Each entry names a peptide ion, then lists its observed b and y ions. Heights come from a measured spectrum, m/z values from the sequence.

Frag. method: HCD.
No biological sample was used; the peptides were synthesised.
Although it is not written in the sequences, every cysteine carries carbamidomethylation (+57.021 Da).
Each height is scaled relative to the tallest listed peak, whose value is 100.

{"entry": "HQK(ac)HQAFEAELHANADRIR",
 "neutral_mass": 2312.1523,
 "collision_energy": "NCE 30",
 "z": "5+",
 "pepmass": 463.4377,
 "mz": [175.119,222.656,266.125,287.148,288.203,318.174,351.178,355.869,372.709,386.696,408.228,422.562,436.230,444.304,460.230,465.576,476.757,514.599,524.752,533.299,538.278,560.270,573.289,597.821,624.791,633.339,697.860,701.348,771.395,772.385,806.913],
 "RelativeIntensity": [14.00,16.00,12.00,17.00,5.00,60.99,45.00,32.01,23.00,37.01,100.00,12.00,14.00,8.00,54.00,2.00,87.99,9.00,35.01,36.01,5.00,32.01,28.00,18.01,26.00,70.02,42.99,6.00,15.00,11.00,2.00],
 "ann": ["y1","y3++","b2","b4++","y2","y8+++","b5++","y9+++","y6++","b6++","y7++","y11+++","b3","y3","b7++","y12+++","y8++","y13+++","b8++","y9++","y14+++","b9++","b4","y10++","b10++","y11++","y12++","b5","y13++","b6","y14++"]}

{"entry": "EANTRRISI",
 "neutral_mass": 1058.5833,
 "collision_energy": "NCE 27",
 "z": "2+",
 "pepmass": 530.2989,
 "mz": [132.102,201.087,219.134,315.130,322.714,332.218,364.694,373.238,421.236,464.752,465.778,488.319,572.279],
 "RelativeIntensity": [9.00,6.00,25.00,1.00,2.00,1.00,17.00,6.00,7.00,37.99,100.00,10.00,5.00],
 "ann": ["y1","b2","y2","b3","y5++","y3","b6++","y6++","b7++","b8++","y8++","y4","b5"]}

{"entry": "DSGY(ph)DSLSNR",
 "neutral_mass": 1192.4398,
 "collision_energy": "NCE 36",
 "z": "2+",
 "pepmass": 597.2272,
 "mz": [175.119,203.066,260.088,289.162,376.194,489.278,496.198,503.117,576.310,618.144,691.337,934.367,991.388],
 "RelativeIntensity": [24.00,13.00,6.00,17.00,89.01,36.01,4.00,18.01,93.02,1.00,100.00,30.00,38.99],
 "ann": ["y1","b2","b3","y2","y3","y4","y8++","b4","y5","b5","y6","y7","y8"]}

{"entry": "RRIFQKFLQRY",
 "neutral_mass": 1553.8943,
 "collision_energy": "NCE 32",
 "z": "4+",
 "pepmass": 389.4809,
 "mz": [157.108,182.081,213.650,287.185,326.199,338.182,351.214,363.894,415.261,466.241,488.796,545.338,565.311,573.362,579.325,701.421,726.393,854.488],
 "RelativeIntensity": [7.00,16.00,2.00,16.00,29.00,14.00,30.00,6.00,100.00,77.00,10.00,4.00,3.00,3.00,97.02,3.00,29.00,3.00],
 "ann": ["b2++","y1","b3++","b4++","b7+++","y2","b5++","b8+++","b6++","y3","b7++","b8++","y8++","b4","y4","b5","y5","y6"]}

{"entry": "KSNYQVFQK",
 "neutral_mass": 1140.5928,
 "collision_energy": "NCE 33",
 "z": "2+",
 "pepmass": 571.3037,
 "mz": [147.113,216.134,275.171,311.153,330.177,360.687,422.240,521.308,621.299,649.367,720.367,812.430,867.436,926.473,995.495,1013.505],
 "RelativeIntensity": [67.46,11.63,44.18,11.63,11.63,4.65,90.69,46.51,39.55,25.58,74.45,27.91,41.88,37.22,18.61,100.00],
 "ann": ["y1","b2","y2","b5++","b3","b6++","y3","y4","b5","y5","b6","y6","b7","y7","b8","y8"]}

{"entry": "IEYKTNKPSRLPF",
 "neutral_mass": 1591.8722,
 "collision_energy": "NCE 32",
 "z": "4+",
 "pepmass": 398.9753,
 "mz": [166.086,243.134,263.139,358.708,396.568,422.756,450.922,479.777,530.301,532.324,594.348,609.336,619.356,635.340,675.880,716.409,844.504,958.547,1059.595],
 "RelativeIntensity": [15.00,5.00,18.99,25.00,2.00,3.00,3.00,2.00,11.00,4.00,16.00,3.00,24.00,4.00,3.00,100.00,3.00,3.00,2.00],
 "ann": ["y1","b2","y2","y6++","y10+++","y7++","y11+++","y8++","y9++","y4","y10++","b10++","y5","b5","y11++","y6","y7","y8","y9"]}

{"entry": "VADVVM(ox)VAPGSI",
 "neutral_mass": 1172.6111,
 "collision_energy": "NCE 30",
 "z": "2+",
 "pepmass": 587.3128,
 "mz": [132.102,171.113,219.134,276.155,286.140,373.208,385.208,444.245,484.277,631.312,730.380,801.417],
 "RelativeIntensity": [24.00,11.00,18.01,4.00,17.00,100.00,12.00,25.00,7.00,27.00,12.00,14.00],
 "ann": ["y1","b2","y2","y3","b3","y4","b4","y5","b5","b6","b7","b8"]}

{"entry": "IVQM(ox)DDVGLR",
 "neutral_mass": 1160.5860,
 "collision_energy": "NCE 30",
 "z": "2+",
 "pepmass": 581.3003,
 "mz": [175.119,213.160,288.203,341.218,345.224,411.195,444.293,475.224,524.758,559.320,674.347,718.308,821.382,949.441,1048.509],
 "RelativeIntensity": [14.94,47.12,4.60,18.40,56.30,4.60,33.33,73.58,32.18,20.69,50.59,3.45,79.30,100.00,20.69],
 "ann": ["y1","b2","y2","b3","y3","y7++","y4","y8++","y9++","y5","y6","b6","y7","y8","y9"]}